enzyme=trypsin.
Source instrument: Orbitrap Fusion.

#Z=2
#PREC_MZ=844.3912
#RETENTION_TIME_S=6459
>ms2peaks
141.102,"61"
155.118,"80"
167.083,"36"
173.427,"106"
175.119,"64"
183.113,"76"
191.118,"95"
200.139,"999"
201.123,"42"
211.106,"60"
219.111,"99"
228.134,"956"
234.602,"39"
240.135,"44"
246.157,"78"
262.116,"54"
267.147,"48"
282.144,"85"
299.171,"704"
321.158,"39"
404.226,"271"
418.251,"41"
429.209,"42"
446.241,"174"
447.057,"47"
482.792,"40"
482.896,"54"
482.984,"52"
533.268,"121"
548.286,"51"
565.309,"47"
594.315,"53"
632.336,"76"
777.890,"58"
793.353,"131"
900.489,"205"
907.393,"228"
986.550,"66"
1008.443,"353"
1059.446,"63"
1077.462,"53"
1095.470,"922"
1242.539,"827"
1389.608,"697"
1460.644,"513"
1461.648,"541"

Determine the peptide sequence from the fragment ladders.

Precursor (2+) at m/z 844.3912: neutral mass 1686.768 Da.

y ladder as read from the C-terminus, with water plus a proton (19.018) as the base:
y1 175.119: +156.101 = R
y2 246.157: +71.038 = A
y4 404.226: +158.069 = a gap that may be A + S, or G + T (this step gives no order)
y5 533.268: +129.042 = E
y6 632.336: +99.068 = V
y7 793.353: +161.017 = C(+58.01)
y8 907.393: +114.040 = N
y9 1008.443: +101.050 = T
y10 1095.470: +87.027 = S
y11 1242.539: +147.069 = F
y12 1389.608: +147.069 = F
y13 1460.644: +71.036 = A
Last y ion to whole peptide (MH+): 227.13 = a gap that may be A + R, or L/I + N, or Q + V (this step gives no order)

Series: b; read from: N-terminus; start: a proton (1.007):
b2 228.134: +227.127 = a gap that may be A + R, or L/I + N, or Q + V (this step gives no order)
b3 299.171: +71.037 = A
b4 446.241: +147.070 = F

That gives <227.127>AFFSTNC[+58.0055]VE<158.069>AR; these steps do not settle the rest.

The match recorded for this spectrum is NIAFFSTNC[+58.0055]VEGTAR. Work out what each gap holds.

- NI: calculated 227.127, observed 227.127
- GT: calculated 158.069, observed 158.069
The peptide's calculated mass is 1686.767 Da.

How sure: 99%
Assigned peaks: a2 at 200.139, b2 at 228.134, y10 at 1095.470, y11 at 1242.539, b3 at 299.171, y12 at 1389.608, y13 13C at 1461.648, y13 at 1460.644, y9 at 1008.443, y4 at 404.226, y8 at 907.393, b4 at 446.241, y7 at 793.353, y5 at 533.268, int AF at 219.111, int AF-CO at 191.118, b3-NH3 at 282.144, y2 at 246.157, y6 at 632.336, y1 at 175.119, b2-NH3 at 211.106, y10-H2O at 1077.462, b4-NH3 at 429.209